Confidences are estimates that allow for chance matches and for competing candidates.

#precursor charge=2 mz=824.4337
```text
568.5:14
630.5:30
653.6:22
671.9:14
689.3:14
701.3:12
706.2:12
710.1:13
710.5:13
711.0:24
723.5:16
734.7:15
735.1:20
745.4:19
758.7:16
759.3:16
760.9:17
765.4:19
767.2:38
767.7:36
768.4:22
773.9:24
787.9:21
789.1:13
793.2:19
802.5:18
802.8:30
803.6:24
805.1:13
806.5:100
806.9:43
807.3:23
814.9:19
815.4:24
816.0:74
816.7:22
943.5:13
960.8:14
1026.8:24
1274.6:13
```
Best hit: TTGNGEETLDNLKKK
P(correct): 0.90
PTMs: none; Theoretical neutral mass: 1646.8475 Da; Precursor mass error: +3.2 ppm; Intensity explained: 15%; Cleavages seen: 6 of 14
Ion assignments: [(630.5, "y5"), (815.4, "precursor-H2O++"), (773.9, "y14++"), (745.4, "y6"), (723.5, "y13++"), (689.3, "b7"), (1274.6, "y11")]

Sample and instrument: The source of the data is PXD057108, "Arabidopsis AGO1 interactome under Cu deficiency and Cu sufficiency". This sample is of Arabidopsis thaliana origin. Sample conditions: strain: Col-0; material: seedlings; time: 12 days growth; extract: Strep-Tactin affinity purification of TST-AGO1 complexes. Cleavage enzyme: trypsin. Spectra from Orbitrap Fusion, fragmentation method CID. Low-resolution MS/MS; allow 0.5 m/z on fragment masses.